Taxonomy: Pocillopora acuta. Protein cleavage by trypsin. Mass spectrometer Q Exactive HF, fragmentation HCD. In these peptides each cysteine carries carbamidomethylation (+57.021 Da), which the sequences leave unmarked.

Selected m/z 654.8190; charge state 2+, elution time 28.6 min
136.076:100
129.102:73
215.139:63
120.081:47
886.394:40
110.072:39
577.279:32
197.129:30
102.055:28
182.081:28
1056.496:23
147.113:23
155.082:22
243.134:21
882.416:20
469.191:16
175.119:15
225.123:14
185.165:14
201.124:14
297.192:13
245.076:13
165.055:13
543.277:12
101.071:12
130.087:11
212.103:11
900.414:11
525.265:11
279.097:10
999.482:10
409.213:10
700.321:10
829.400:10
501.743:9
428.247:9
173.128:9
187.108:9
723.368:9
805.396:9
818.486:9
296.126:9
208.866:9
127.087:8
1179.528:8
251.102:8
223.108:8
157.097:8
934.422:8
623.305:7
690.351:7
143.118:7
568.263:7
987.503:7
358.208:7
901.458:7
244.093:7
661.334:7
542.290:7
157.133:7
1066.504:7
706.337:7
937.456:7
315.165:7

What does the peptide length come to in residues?
A total of 11 residues.

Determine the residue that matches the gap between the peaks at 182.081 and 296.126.
It works out to 114.045, which fits asparagine (N) (residue mass 114.043).

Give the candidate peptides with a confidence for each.
ELEDVKADLNY (99%)

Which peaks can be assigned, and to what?
y_1 182.081
y_2 296.126
y_3 409.213
y_6 723.368
y_8 937.456
y_9 1066.504
b_2 243.134
b_8 900.414
y_2-17 279.097
y_6-17 706.337
y_7-17 805.396
b_2-18 225.123
b_4-18 469.191
b_5-18 568.263
b_8-18 882.416
a_1 102.055
a_2 215.139
internal KAD 315.165
internal KADL 428.247
immonium Y 136.076

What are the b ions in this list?
b2 and b8.

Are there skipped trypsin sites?
1, C-terminal to K6.

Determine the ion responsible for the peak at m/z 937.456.
The signal at m/z 937.456 is annotated y_8: the last 8 residues (DVKADLNY), charge 1+.

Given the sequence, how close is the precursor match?
m/z (calc) = 654.8195; error = -0.8 ppm.